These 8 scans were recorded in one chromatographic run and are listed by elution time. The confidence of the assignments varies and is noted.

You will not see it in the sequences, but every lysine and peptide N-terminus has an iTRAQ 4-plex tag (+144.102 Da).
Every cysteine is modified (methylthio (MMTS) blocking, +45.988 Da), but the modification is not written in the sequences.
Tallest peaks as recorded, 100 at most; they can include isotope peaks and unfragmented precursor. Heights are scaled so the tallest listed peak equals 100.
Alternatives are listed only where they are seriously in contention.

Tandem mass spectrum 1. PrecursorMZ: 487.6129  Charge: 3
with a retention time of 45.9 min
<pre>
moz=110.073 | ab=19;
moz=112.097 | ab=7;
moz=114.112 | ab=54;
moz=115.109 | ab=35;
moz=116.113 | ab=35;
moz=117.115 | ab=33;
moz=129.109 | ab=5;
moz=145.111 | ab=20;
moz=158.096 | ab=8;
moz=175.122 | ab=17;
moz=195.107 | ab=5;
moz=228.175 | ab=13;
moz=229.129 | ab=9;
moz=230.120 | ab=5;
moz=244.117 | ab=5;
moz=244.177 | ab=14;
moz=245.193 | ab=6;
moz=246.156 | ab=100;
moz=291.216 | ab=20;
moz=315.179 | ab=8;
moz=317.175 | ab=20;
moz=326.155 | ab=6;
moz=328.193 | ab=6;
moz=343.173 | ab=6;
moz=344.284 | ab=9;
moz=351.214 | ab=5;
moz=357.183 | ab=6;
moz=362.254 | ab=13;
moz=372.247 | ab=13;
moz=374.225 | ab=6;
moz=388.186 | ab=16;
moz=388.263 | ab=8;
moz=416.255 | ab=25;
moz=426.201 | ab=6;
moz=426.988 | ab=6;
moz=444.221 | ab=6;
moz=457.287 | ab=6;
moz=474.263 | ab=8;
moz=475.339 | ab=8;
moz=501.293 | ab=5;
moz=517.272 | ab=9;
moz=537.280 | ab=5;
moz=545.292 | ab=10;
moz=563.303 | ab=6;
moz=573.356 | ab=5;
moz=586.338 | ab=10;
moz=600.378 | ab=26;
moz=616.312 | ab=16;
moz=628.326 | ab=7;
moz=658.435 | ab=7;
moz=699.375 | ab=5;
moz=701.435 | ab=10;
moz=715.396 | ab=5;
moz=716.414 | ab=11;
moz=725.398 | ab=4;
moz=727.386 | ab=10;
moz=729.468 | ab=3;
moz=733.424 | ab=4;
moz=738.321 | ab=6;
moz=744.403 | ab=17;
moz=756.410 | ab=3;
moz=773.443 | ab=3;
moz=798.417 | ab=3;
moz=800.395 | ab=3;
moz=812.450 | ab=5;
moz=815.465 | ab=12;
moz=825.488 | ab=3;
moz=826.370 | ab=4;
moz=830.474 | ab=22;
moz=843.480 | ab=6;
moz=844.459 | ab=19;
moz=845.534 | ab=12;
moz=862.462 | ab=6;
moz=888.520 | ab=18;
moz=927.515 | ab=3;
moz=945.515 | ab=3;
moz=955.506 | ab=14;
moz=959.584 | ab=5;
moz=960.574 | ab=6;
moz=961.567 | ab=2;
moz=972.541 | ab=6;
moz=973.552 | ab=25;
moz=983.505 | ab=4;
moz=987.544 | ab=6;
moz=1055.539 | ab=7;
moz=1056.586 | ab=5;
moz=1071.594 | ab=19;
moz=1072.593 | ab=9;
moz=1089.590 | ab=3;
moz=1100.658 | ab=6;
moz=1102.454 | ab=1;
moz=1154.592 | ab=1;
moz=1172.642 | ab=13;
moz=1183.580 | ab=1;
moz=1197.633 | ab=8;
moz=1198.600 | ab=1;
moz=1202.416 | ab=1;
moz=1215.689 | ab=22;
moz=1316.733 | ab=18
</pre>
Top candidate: VQEDKVLDAR
Assignment confidence: 99%
Intensity explained: 41%
Cleavages seen: 9 of 9
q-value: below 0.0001
Source protein: Sulfurtransferase TusA family protein (DN052_09140, A0A2W1K2A6)
Order not shown by the fragments: none
Peaks accounted for: y2 246.16; reporter ion 114.11; reporter ion 115.11; reporter ion 116.11; reporter ion 117.12; b8 1215.69; tag ion 145.11; y8-H2O 1071.59; b5 888.52; y1 175.12; b4 616.31; b1 244.18; y6 845.53; internal EDK 517.27; y8-H2O 13C 1072.59; y2-NH3 229.13; y4 474.26; y7 960.57; y3-H2O 343.17; b7 1100.66; y8 1089.59

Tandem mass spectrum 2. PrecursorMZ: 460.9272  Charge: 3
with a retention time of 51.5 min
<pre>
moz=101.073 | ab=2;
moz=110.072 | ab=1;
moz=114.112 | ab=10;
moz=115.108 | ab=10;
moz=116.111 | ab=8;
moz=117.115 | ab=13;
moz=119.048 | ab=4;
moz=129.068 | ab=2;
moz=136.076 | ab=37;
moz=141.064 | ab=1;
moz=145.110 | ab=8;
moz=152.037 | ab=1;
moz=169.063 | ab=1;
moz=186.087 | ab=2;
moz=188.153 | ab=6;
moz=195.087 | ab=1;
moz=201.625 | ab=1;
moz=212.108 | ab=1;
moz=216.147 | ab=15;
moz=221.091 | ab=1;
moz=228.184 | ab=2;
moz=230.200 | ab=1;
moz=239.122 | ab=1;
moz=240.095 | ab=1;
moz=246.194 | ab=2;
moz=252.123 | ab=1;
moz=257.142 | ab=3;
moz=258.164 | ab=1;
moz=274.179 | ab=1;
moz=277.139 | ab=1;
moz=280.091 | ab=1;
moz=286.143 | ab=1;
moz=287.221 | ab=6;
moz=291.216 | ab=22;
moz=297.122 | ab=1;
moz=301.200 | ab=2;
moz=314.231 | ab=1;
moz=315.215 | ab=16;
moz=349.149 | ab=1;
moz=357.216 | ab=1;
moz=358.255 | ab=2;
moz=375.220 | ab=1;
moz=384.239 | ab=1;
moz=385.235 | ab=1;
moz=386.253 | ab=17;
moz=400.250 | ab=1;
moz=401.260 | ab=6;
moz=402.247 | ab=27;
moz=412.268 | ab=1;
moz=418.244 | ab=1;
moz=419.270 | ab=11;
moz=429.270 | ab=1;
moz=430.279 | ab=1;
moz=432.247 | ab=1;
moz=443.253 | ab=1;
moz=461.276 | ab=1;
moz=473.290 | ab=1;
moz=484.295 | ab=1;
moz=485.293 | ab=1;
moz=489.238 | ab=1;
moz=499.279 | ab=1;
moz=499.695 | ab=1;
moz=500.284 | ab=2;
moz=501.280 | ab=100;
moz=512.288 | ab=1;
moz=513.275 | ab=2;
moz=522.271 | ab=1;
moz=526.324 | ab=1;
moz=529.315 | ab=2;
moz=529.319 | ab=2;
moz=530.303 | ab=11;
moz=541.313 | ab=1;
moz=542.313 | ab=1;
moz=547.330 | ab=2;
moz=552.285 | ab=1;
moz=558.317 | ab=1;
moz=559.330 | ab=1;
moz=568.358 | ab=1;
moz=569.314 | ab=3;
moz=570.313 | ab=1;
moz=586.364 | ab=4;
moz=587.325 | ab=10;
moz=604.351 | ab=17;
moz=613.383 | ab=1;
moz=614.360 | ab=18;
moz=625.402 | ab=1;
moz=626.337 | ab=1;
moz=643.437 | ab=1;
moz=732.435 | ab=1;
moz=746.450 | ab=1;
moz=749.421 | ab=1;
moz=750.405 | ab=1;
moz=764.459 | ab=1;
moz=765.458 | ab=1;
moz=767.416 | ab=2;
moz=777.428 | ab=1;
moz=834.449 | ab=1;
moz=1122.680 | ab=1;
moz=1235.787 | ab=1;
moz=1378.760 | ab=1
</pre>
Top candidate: AVADLYGQQK
Assignment confidence: 99%
Intensity explained: 86%
Cleavages seen: 9 of 9
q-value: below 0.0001
Order not shown by the fragments: none
Peaks accounted for: b4 501.28; imm. Y 136.08; y2-NH3 402.25; y1 291.22; b5 614.36; y4 604.35; b3 386.25; b2 315.22; b1 216.15; reporter ion 117.12; y3-NH3 530.30; y2 419.27; reporter ion 115.11; reporter ion 114.11; y4-NH3 587.33; reporter ion 116.11; tag ion 145.11; a1 188.15; y2-H2O 401.26; a2 287.22; a5 586.36; a3 358.26; internal GQ 186.09; y3-H2O 529.32; y3 547.33; y5 767.42; b6 777.43; internal YG 221.09; internal YGQ 349.15; b7 834.45; y2-NH3^2 201.63; y6-NH3^2 432.25

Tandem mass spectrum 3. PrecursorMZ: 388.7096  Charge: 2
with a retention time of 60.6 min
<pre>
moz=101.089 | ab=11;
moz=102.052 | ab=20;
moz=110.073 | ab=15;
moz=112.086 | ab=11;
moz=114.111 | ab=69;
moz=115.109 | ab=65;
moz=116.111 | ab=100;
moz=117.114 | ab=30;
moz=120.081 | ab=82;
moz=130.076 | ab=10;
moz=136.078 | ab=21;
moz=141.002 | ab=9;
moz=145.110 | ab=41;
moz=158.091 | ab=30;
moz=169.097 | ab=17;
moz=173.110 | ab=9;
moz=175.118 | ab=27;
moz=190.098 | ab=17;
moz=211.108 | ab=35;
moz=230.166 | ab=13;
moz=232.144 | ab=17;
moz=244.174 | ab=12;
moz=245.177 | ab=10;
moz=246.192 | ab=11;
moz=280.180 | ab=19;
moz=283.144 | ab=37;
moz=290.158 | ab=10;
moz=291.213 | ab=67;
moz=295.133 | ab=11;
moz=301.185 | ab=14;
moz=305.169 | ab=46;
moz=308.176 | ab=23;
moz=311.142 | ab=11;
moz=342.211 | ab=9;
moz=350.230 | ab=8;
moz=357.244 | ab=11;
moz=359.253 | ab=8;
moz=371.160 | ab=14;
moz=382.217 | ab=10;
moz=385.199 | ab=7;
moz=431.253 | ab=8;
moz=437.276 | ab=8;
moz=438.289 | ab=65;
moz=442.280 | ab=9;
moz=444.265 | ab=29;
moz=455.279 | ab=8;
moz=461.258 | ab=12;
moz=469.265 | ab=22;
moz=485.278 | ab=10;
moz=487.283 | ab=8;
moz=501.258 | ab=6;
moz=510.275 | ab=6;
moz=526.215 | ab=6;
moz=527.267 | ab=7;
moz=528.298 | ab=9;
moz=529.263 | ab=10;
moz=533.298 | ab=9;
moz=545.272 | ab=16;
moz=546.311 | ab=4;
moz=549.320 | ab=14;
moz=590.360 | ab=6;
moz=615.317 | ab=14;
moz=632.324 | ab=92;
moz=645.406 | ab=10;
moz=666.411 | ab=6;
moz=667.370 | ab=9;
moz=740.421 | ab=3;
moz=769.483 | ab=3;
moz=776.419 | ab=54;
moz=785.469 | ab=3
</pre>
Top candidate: AAGNSGR
Assignment confidence: 80%
Peaks accounted for: reporter ion 116.11; reporter ion 114.11; reporter ion 115.11; tag ion 145.11; reporter ion 117.11; y1-NH3 158.09; y1 175.12; y2 232.14; b5 545.27; imm. R-NH3 112.09; b5-H2O 527.27

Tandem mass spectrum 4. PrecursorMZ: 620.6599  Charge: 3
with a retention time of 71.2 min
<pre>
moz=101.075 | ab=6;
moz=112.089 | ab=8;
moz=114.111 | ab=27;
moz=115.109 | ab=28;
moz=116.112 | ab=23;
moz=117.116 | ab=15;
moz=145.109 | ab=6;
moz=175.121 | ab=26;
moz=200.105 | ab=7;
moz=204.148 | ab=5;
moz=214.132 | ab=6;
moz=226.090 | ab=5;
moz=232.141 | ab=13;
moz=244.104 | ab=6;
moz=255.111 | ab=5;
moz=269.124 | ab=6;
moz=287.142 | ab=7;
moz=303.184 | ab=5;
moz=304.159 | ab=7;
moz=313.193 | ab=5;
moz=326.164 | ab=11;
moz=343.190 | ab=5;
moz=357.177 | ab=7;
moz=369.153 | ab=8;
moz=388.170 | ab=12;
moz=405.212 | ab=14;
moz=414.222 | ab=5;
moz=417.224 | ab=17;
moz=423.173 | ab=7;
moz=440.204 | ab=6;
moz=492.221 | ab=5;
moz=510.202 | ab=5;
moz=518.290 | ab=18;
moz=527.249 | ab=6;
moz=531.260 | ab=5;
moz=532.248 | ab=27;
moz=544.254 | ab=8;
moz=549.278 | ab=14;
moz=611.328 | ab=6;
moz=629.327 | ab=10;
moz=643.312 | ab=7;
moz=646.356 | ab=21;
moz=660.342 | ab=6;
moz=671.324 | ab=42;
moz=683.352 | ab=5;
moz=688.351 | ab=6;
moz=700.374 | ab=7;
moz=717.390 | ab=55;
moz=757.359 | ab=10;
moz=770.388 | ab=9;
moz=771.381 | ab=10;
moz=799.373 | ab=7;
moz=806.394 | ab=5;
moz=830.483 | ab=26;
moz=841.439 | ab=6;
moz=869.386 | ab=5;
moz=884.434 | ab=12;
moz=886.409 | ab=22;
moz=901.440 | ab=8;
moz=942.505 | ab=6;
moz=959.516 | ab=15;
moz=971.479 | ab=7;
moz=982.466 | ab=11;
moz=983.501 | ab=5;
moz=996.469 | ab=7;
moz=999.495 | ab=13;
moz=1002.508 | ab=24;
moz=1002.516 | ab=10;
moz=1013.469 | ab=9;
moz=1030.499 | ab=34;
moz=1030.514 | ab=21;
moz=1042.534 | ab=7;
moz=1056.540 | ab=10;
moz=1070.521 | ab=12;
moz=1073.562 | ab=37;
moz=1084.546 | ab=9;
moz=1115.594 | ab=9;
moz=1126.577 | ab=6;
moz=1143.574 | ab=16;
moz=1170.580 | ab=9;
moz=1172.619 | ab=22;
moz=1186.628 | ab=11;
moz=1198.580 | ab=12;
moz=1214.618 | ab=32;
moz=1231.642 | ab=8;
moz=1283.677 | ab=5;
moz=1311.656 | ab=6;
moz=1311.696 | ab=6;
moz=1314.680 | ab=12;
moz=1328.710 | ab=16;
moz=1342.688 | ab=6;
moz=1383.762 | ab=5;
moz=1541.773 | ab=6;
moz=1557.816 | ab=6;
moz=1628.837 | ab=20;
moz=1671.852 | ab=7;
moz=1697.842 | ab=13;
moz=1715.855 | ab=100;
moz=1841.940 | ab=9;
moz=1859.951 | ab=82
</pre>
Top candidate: SANDRVNEIAQLTER
Assignment confidence: 99%
Intensity explained: 54%
Cleavages seen: 14 of 14
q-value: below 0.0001
Source protein: Carboxymuconolactone decarboxylase family protein (DN052_00370, A0A2W1KII5)
Order not shown by the fragments: none
Peaks accounted for: y6 717.39; b5-NH3 671.32; y9 1073.56; b8 1030.50; b10 1214.62; reporter ion 115.11; b4 532.25; reporter ion 114.11; y1 175.12; y7 830.48; a8 1002.51; reporter ion 116.11; y10 1172.62; y5 646.36; y14 1628.84; y4 518.29; b3 417.22; y11 1328.71; b9 1143.57; y8 959.52; reporter ion 117.12; y3 405.21; b1 232.14; b7-NH3 884.43; a10 1186.63; y9-NH3 1056.54; y5-NH3 629.33; b8-NH3 1013.47; b6-NH3 770.39; a9 1115.59; y2 304.16; internal AQ 200.11; internal NEI 357.18; y6-NH3 700.37; tag ion 145.11; y8-NH3 942.51; b9-NH3 1126.58; b11 1342.69; b5 688.35; y13 1557.82; y11-NH3 1311.70; b2 303.18; a1 204.15; y14-NH3^2 806.39

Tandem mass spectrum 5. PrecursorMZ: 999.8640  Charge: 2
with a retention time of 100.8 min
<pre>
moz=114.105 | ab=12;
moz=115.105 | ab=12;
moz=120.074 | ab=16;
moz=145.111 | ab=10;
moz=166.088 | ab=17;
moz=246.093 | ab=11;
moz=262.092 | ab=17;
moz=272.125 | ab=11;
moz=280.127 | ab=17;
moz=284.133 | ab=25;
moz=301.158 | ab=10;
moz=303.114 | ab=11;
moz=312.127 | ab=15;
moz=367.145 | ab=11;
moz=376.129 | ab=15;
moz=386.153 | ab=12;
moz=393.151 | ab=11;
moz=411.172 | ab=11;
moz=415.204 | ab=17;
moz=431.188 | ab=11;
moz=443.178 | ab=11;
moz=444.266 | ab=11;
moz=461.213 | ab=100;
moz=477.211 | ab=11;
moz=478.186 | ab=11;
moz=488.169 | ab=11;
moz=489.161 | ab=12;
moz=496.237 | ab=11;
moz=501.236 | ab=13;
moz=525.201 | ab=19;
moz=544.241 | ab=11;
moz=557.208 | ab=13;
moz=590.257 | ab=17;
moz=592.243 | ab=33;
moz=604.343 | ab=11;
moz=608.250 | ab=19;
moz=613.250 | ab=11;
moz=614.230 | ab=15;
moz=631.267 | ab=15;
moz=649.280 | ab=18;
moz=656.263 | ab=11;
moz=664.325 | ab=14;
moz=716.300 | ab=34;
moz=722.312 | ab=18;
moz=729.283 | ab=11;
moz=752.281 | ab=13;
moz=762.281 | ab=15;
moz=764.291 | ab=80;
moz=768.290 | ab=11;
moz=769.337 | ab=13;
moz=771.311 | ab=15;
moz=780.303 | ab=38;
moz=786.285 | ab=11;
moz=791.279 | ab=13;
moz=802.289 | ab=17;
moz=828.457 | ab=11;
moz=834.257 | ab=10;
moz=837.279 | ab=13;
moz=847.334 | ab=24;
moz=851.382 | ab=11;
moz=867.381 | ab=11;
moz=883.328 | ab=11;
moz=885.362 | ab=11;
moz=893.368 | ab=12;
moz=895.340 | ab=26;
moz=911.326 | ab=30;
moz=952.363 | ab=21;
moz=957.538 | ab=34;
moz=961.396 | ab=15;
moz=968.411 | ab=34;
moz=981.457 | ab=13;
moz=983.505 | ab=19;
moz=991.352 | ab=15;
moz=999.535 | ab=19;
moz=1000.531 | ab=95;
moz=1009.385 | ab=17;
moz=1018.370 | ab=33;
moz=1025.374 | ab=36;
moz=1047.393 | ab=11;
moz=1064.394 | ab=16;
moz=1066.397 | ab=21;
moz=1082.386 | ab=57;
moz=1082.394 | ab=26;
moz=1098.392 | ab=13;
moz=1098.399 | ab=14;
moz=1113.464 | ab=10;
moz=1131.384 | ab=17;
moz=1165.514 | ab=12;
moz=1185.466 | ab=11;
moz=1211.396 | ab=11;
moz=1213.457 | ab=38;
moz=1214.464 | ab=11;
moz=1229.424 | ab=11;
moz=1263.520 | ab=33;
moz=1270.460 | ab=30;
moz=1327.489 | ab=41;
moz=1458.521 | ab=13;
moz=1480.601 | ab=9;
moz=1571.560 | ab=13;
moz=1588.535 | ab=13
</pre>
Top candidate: SGGDMGDMGGGM(ox)GGMGGM(ox)GGF
Assignment confidence: 70%
Lower-ranked matches: SGGDMGDMGGGM(ox)GGM(ox)GGMGGF, probability 25%
Source protein: Chaperonin GroEL (groEL, B5EN19)
Peaks accounted for (best match): b4 461.21; b7 764.29; b14 1327.49; b12 1213.46; b5 592.24; b13 1270.46; b8 895.34; b11 1066.40; b9 952.36; y7-CH4SO 608.25; b6 649.28; y3 280.13; b10 1009.39; y1 166.09; precursor-NH3^2 991.35; b6-H2O 631.27; b15 1458.52; reporter ion 114.11; reporter ion 115.11; y8 729.28; y9 786.29; internal MGGG 303.11; y6-CH4SO 477.21; b12 13C 1214.46; tag ion 145.11

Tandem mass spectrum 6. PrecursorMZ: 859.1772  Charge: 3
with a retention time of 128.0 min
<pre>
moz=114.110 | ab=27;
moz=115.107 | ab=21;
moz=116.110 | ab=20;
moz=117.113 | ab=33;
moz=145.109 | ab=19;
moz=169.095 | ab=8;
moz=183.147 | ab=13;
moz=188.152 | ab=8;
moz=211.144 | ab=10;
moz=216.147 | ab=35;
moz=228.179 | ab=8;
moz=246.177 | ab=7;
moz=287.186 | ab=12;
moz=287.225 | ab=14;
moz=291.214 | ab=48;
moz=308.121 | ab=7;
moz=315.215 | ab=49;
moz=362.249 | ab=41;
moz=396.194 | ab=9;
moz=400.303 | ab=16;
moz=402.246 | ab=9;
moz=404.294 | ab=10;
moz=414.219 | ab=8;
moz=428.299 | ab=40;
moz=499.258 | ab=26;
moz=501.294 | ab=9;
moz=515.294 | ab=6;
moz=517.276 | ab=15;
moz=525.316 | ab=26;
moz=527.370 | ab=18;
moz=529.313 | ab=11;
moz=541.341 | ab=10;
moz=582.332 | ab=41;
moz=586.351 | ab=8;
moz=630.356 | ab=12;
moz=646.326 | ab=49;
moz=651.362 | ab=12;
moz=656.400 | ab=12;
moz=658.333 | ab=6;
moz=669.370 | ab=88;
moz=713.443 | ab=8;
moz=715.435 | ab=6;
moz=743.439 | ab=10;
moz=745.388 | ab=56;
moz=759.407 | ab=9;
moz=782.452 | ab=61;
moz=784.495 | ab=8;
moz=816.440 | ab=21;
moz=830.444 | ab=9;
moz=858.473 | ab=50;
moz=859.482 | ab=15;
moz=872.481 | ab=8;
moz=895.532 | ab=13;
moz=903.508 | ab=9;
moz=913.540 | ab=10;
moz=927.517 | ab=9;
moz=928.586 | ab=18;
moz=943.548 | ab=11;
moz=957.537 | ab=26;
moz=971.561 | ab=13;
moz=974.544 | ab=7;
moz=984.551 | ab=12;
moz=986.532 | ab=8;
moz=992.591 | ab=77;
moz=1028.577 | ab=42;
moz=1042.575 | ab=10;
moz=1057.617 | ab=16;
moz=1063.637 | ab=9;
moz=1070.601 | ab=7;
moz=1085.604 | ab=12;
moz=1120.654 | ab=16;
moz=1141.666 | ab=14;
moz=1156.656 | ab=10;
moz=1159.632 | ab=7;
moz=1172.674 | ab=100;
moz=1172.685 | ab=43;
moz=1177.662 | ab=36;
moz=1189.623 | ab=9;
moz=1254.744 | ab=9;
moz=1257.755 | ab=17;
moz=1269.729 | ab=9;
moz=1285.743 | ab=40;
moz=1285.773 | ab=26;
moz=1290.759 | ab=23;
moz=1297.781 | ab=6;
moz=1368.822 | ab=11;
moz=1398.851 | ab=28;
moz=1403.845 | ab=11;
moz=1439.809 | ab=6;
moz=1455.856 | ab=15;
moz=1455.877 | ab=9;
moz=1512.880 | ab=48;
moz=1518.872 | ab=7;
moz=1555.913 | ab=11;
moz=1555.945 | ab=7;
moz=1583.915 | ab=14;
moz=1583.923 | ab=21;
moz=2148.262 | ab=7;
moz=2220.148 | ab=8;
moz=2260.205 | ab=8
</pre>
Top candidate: AVIVEKEDILGGAPIISGYAK
Assignment confidence: 99%
Intensity explained: 57%
Cleavages seen: 19 of 20
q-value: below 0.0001
Source protein: CoB--CoM heterodisulfide reductase iron-sulfur subunit A family protein (DN052_09120, A0A2W1KMS7)
Order not shown by the fragments: K6-E7
Peaks accounted for: b8 1172.67; y5 669.37; y8 992.59; y6 782.45; b2 315.22; y1 291.21; b12 1512.88; y4 582.33; y2 362.25; b3 428.30; y11 1177.66; b1 216.15; reporter ion 117.11; b10 1398.85; reporter ion 114.11; b9 1285.77; y3 525.32; y12 1290.76; b13 1583.92; reporter ion 115.11; reporter ion 116.11; tag ion 145.11; b4 527.37; y10 1120.65; a3 400.30; b11 1455.86; internal KED 517.28; a2 287.23; y7 895.53; internal PI-CO 183.15; internal VEKE 630.36; b5 656.40; y5-H2O 651.36; y13 1403.85; internal PI 211.14; y9 1063.64; internal EK 402.25; a1 188.15; y14 1518.87

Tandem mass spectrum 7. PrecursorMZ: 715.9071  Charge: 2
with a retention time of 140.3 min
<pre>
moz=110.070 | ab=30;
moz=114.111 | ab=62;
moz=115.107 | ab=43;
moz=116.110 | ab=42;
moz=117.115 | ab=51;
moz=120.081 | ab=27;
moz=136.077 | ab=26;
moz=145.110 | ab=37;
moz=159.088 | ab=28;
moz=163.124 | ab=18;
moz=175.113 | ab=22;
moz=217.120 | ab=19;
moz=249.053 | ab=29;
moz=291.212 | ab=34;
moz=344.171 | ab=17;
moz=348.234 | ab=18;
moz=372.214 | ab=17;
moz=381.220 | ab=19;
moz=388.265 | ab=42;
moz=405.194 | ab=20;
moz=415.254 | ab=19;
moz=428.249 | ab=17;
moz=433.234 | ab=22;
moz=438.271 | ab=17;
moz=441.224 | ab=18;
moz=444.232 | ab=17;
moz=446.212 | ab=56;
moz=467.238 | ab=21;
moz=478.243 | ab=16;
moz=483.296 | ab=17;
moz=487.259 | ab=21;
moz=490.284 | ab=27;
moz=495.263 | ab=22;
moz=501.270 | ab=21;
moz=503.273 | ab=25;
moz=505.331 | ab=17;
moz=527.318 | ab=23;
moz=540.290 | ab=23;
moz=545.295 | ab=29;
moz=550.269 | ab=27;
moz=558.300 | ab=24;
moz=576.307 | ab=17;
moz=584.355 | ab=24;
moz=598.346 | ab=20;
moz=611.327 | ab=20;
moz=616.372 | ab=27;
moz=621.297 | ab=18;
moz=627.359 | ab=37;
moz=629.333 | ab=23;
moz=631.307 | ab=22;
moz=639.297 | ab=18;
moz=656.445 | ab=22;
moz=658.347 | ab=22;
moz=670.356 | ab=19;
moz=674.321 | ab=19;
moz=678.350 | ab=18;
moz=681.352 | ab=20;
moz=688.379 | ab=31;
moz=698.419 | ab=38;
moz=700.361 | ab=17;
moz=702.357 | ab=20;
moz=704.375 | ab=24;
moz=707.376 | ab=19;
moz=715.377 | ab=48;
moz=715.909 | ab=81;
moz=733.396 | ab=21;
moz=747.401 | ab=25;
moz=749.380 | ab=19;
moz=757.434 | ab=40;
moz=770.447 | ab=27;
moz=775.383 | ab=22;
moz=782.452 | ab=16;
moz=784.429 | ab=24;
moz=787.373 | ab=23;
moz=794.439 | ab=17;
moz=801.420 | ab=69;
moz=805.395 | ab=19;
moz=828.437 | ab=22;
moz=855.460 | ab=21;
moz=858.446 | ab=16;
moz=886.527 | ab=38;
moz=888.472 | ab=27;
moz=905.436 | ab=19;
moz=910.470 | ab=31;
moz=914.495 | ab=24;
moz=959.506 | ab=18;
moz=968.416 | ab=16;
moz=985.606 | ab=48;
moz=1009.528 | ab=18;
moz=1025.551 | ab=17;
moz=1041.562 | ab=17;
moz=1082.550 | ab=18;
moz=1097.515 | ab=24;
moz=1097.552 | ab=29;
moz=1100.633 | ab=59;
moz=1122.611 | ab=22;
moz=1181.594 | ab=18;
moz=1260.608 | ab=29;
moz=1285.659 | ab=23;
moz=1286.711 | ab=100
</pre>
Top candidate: WDVETLAIALR
Assignment confidence: 90%
Intensity explained: 24%
Cleavages seen: 7 of 10
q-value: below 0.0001
Source protein: Four-carbon acid sugar kinase family protein (DN052_07855, A0A2W1K403)
Order not shown by the fragments: I8-R11
Peaks accounted for: precursor^2 715.91; reporter ion 114.11; y10 1100.63; b2 446.21; reporter ion 117.12; y9 985.61; reporter ion 115.11; reporter ion 116.11; y8 886.53; tag ion 145.11; b3 545.30; b6 888.47; b5 775.38; y6 656.45; b4 674.32; b7 959.51

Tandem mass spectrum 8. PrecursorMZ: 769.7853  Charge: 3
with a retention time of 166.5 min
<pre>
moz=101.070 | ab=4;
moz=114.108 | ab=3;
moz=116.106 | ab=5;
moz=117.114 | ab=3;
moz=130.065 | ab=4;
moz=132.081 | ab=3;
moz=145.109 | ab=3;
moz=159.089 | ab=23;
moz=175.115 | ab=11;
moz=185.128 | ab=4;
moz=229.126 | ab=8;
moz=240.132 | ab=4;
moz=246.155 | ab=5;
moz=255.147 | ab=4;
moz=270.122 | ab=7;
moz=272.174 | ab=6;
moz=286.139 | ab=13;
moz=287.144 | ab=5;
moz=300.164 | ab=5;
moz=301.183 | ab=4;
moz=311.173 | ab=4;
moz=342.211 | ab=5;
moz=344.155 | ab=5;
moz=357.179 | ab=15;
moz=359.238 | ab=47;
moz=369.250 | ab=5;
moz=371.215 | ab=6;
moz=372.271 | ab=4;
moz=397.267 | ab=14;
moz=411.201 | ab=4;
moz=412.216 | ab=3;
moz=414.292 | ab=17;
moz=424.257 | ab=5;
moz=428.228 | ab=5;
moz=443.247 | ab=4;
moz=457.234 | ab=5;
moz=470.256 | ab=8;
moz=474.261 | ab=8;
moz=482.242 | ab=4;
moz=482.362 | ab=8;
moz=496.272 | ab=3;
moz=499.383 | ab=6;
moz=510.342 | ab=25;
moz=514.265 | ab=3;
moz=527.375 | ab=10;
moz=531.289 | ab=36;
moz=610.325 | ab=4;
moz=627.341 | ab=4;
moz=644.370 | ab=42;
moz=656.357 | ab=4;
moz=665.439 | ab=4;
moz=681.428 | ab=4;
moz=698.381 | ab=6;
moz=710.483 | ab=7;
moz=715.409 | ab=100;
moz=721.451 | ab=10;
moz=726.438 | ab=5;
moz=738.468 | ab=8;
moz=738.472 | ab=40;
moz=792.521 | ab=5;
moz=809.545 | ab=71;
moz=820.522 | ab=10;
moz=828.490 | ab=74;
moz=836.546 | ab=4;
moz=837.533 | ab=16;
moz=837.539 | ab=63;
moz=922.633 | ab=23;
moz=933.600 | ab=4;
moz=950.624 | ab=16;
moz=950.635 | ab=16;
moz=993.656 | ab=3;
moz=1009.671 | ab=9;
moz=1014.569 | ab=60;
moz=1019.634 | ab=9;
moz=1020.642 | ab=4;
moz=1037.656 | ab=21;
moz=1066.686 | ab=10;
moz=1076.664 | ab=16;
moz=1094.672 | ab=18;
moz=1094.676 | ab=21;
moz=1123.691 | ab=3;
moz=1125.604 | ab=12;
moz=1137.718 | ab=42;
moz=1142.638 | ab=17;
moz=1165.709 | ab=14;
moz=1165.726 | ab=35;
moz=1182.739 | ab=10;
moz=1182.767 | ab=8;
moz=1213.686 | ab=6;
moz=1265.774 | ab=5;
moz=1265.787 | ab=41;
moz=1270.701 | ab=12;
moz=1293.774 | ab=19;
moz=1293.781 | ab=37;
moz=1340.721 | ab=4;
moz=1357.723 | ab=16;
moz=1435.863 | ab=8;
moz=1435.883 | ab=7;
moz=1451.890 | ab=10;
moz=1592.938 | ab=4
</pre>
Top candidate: LRLPGGVLSGAQWLALGDIAR
Assignment confidence: 99%
Intensity explained: 71%
Cleavages seen: 17 of 20
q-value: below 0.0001
Source protein: Sulfite reductase [NADPH] hemoprotein beta-component (cysI, B5EQW2)
Order not shown by the fragments: L1-R2, P4-G6
Peaks accounted for: y7 715.41; y8 828.49; a7 809.55; b7 837.54; y9 1014.57; y3 359.24; y6 644.37; a11 1137.72; b6 738.47; y5 531.29; a8 922.63; imm. W 159.09; b9 1037.66; b10 1094.68; b12 1293.77; y10 1142.64; b2 414.29; b8 950.62; b10-H2O 1076.66; y13 1357.72; b11 1165.71; b2-NH3 397.27; internal LGD 286.14; y10-NH3 1125.60; y12 1270.70; y1 175.12; b7-NH3 820.52; b3 527.38; a10 1066.69; b6-NH3 721.45; b9-H2O 1019.63; y4 474.26; y2-NH3 229.13; y7-NH3 698.38; a3 499.38; internal LGD 13C 287.14; y4-NH3 457.23; a12 1265.77; internal QWL 428.23; internal PGGVL 424.26; y2 246.16; y3-NH3 342.21; reporter ion 116.11; internal SGAQ 344.16; y6-NH3 627.34; imm. Q 101.07; b14 1592.94; b9-H2O 13C 1020.64; internal PGGV 311.17; b8-NH3 933.60; internal LA 185.13; reporter ion 114.11; reporter ion 117.11; tag ion 145.11; y5-NH3 514.27

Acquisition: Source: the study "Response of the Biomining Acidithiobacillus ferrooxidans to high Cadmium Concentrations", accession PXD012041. The biological source of the sample is Acidithiobacillus ferrooxidans ATCC 53993. The proteins had been digested by trypsin. Acquisition was done on TripleTOF 5600.